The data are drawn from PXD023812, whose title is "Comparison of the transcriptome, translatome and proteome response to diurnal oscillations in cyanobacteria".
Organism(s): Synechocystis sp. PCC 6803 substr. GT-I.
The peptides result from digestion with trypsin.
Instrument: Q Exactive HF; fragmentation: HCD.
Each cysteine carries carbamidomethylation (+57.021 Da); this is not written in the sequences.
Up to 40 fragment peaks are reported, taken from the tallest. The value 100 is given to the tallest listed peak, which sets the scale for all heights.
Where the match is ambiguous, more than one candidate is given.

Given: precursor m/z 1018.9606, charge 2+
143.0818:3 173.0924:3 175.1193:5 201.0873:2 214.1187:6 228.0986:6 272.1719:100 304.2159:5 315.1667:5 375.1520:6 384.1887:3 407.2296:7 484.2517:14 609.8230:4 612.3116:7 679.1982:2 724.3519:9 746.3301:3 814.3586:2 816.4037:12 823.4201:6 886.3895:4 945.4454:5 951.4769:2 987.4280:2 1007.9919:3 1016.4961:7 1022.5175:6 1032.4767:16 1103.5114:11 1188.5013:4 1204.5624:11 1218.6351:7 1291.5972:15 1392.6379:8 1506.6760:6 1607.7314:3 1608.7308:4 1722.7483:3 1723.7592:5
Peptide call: AAATS[Formyl]TNTSTASEGFQPDPR, probability 50%; alternatively AAATST[Formyl]NTSTASEGFQPDPR, probability 40%
Protein: RNA-binding protein (slr0193, Q55765)
Protein positions: 116-135
Fragment matches (best match): y1 (175.1193); y2 (272.1719); y4 (484.2517); y5 (612.3116); y7 (816.4037); y8 (945.4454); y9 (1032.4767); y10 (1103.5114); y11 (1204.5624); y12 (1291.5972); y13 (1392.6379); y14 (1506.6760); y15 (1607.7314); y16 (1722.7483); b2 (143.0818); b3 (214.1187); b4 (315.1667); b8 (746.3301); internal AT (173.0924); y15+i (1608.7308); y16+i (1723.7592)